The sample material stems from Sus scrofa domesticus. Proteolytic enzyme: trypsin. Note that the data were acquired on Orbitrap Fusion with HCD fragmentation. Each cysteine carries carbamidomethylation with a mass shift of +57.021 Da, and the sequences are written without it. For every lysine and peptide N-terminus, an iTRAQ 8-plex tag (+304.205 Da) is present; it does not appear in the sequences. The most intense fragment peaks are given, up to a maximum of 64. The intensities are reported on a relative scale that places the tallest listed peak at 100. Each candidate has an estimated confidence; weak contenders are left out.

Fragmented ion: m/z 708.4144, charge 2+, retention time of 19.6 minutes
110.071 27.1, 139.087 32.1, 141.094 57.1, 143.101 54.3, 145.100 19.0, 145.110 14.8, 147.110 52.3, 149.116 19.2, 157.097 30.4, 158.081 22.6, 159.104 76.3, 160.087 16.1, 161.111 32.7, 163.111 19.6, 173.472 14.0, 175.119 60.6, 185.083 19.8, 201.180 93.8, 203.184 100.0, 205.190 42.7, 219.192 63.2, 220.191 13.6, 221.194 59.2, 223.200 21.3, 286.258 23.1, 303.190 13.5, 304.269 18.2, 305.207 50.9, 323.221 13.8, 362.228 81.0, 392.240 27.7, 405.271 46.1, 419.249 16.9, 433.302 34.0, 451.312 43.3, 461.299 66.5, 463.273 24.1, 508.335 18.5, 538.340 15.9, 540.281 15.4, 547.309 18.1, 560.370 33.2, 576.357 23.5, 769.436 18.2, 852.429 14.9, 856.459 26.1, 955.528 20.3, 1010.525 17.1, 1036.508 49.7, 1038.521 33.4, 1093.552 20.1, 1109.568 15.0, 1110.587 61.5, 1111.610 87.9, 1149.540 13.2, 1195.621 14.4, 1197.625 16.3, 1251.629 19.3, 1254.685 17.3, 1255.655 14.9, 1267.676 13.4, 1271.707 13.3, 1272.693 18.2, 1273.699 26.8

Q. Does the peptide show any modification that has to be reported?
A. No.

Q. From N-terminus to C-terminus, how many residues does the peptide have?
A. 9 residues in total.

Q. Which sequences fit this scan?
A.
1) GVVSSGSSK | 99%

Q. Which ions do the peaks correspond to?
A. [(362.23, "b1"), (461.30, "b2"), (451.31, "y1"), (433.30, "a2"), (560.37, "b3"), (856.46, "y6"), (955.53, "y7"), (769.44, "y5"), (538.34, "y2")]

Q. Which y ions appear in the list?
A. y1, y2, y5, y6 and y7.